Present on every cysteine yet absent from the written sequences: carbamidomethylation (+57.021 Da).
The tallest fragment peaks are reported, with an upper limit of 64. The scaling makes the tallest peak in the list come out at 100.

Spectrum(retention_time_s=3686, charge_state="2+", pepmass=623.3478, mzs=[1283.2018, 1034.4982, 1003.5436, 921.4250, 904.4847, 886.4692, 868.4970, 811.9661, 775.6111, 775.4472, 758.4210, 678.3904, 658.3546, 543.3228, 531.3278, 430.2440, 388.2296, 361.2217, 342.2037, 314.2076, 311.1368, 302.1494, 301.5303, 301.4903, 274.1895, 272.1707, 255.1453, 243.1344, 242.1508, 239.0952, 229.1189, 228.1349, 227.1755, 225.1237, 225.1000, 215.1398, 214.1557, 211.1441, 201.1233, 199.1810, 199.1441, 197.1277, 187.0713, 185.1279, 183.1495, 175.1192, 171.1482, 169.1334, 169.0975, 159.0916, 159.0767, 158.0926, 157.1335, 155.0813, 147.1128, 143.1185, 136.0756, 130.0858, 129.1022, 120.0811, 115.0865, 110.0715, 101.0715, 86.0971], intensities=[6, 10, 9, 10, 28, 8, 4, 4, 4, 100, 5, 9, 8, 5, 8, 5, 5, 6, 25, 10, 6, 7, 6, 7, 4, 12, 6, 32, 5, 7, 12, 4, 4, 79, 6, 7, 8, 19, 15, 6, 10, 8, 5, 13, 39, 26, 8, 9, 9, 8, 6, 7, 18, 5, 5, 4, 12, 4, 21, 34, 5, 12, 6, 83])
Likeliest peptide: (ac)-TVVEPFGLSVR
Reliability: 0.99
Other possibilities: none
PTMs: acetylation on the N-terminus
Bonds covered: 8 of 10
Organism: Streptomyces peucetius
Observed mass: 1244.681 Da
Order not shown by the fragments: T1-V2, G7-L8
Assigned peaks: 175.1192: y1; 274.1895: y2; 361.2217: y3; 531.3278: y5; 678.3904: y6; 775.4472: y7; 388.2296: y7^2; 904.4847: y8; 1003.5436: y9; 243.1344: b2; 342.2037: b3; 158.0926: y1-NH3; 758.4210: y7-NH3; 886.4692: y8-H2O; 225.1237: b2-H2O; 215.1398: a2; 314.2076: a3; 171.1482: internal VV-CO; 199.1441: internal VV; 201.1233: internal LS; 229.1189: internal VE; 302.1494: internal PFG; 86.0971: imm(L/I); 120.0811: imm(F)

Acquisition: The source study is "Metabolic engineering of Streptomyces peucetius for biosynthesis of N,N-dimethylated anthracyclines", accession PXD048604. The sample originates from Streptomyces peucetius subsp. caesius. Cleavage enzyme: trypsin. Spectra from Q Exactive HF, fragmentation method HCD.